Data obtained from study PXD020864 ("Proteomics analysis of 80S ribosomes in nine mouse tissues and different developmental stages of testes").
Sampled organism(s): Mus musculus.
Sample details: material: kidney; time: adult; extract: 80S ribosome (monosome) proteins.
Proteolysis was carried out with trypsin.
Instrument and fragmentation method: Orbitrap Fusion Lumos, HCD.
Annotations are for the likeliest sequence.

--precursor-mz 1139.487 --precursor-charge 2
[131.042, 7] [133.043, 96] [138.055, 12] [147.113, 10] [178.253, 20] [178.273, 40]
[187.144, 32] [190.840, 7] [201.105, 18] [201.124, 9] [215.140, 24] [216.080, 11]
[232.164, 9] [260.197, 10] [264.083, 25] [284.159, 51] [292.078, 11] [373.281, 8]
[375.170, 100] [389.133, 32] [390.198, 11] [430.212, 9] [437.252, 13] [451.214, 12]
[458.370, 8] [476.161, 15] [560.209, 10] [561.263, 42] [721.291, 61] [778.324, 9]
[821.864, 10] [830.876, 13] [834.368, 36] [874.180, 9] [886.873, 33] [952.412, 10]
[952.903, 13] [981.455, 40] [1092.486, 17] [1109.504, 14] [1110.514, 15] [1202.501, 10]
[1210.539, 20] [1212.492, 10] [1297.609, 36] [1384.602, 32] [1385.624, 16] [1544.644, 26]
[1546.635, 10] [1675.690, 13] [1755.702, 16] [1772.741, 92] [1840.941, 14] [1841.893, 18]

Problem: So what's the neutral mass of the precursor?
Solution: Mass (neutral) 2276.959 Da, computed as (m/z − 1.00728) × 2.

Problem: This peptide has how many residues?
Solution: The peptide is 19 residues long.

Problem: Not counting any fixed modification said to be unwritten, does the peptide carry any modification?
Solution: Yes. To report: carbamidomethylation on C3, carbamidomethylation on C7 and carbamidomethylation on C14.

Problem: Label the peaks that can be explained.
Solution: [(147.113, "y(1)"), (390.198, "y(3)"), (561.263, "y(5)"), (721.291, "y(6)"), (834.368, "y(7)"), (981.455, "y(8)"), (1109.504, "y(9)"), (1210.539, "y(10)"), (1384.602, "y(12)"), (1544.644, "y(13)"), (1675.690, "y(14)"), (1772.741, "y(15)"), (886.873, "y(15)++"), (215.140, "b(2)"), (375.170, "b(3)"), (1092.486, "y(9)-NH3"), (1755.702, "y(15)-NH3"), (187.144, "a(2)"), (264.083, "C[+57.0215]M-CO internal"), (292.078, "C[+57.0215]M internal"), (389.133, "C[+57.0215]MP internal"), (476.161, "PMC[+57.0215]S internal"), (133.043, "Imm-C(cam)"), (1110.514, "y(9) isotope")]

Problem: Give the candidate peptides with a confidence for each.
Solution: TLC[+57.0215]MPMC[+57.0215]SSTQFLC[+57.0215]GNNEK
How sure: strong

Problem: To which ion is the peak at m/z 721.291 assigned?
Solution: Identity of m/z 721.291: y(6) - the last 6 residues (CGNNEK), charge 1+.

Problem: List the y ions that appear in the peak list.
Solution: y1, y3, y5, y6, y7, y8, y9, y10, y12, y13, y14 and y15.

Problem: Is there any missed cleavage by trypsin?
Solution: No.

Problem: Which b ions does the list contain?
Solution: b2 and b3.